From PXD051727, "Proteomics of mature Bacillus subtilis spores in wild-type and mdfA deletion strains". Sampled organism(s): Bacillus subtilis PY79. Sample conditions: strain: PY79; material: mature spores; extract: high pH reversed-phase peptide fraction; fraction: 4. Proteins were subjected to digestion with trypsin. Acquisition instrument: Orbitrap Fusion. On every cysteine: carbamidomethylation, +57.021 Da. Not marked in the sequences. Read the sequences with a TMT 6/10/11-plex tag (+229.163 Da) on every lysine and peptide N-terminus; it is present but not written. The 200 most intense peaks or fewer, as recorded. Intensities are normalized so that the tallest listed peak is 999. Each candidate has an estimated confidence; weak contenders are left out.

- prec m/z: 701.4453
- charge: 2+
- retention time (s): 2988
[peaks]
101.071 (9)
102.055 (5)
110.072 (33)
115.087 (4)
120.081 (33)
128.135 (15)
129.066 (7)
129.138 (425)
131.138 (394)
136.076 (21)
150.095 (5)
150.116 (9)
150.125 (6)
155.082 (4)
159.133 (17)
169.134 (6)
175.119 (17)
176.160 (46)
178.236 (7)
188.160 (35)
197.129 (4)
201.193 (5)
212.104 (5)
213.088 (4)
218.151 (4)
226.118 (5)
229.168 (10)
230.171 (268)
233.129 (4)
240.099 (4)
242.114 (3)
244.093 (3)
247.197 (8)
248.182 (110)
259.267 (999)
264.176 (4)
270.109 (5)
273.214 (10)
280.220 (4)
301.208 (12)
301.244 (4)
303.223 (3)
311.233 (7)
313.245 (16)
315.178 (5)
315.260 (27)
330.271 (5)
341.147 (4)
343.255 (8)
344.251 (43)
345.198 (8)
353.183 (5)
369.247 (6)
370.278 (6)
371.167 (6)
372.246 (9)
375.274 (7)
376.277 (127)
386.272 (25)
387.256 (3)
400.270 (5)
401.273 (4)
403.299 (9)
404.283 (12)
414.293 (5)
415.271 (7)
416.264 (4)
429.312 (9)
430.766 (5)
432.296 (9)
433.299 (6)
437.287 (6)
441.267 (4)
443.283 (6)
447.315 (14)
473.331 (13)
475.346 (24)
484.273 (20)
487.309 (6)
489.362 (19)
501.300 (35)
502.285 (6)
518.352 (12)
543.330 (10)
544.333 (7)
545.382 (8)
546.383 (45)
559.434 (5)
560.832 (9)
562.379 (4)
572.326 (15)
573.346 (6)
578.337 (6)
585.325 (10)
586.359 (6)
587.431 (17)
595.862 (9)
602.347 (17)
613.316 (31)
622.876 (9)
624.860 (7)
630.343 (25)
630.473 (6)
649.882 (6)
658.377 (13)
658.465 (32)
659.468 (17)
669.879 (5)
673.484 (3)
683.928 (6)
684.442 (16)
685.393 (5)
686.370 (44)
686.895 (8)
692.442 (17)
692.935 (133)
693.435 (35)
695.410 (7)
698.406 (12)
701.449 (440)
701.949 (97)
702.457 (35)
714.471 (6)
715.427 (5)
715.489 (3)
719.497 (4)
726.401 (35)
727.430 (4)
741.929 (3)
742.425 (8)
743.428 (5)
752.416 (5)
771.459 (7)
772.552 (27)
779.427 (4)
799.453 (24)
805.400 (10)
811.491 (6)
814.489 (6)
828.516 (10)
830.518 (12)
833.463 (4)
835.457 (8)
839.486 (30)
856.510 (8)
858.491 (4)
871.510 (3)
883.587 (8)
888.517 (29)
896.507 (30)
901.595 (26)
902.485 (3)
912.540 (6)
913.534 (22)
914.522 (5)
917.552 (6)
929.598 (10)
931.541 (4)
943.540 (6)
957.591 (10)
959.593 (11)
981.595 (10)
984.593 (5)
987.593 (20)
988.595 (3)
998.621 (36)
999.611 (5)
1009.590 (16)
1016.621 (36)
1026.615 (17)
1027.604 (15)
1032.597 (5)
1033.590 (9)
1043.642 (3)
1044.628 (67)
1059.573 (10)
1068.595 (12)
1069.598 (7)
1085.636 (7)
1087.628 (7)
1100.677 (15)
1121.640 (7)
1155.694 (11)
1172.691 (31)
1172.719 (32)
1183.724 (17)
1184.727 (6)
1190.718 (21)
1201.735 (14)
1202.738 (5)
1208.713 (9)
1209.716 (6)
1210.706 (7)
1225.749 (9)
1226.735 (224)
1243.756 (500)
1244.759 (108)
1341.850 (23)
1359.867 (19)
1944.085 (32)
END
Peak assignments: y(1) +K (376.277); y(2) +L (489.362); y(3) +G (546.383); y(5) +LL (772.552); y(6) +E (901.595); y(7) +D (1016.621); b(1) +R (386.272); b(2) +D (501.300); b(3) +E (630.343); b(5) +LL (856.510); b(6) +G (913.534); b(7) +L (1026.615); y(6)-H2O (883.587); y(7)-H2O (998.621); b(2)-NH3 (484.273); b(3)-NH3 (613.316); b(4)-NH3 (726.401); b(5)-NH3 (839.486); b(6)-NH3 (896.507); b(7)-NH3 (1009.590); a(3) (602.347); a(5) (828.516); precursor-H2O^2 (692.442); precursor-NH3^2 (692.935); precursor^2 (701.449); imm(E) (102.055); intact tag (230.171); reporter (128.135); reporter (129.138); reporter (131.138); precursor-NH3^2+i (693.435); precursor^2+i (701.949)
Peptide: RDELLGLK (high)
Elemental formula: C57[13C]8H114N14[15N]2O17
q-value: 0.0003
Residues the ladder does not order: none
Further peaks fit a co-eluting peptide: KDGEVLAESPVAAK (3+), giving y(2) (447.315); y(3) (518.352); b(2) (702.457); y(5) (714.471); b(4) (888.517); b(5) (987.593); b(6) (1100.677)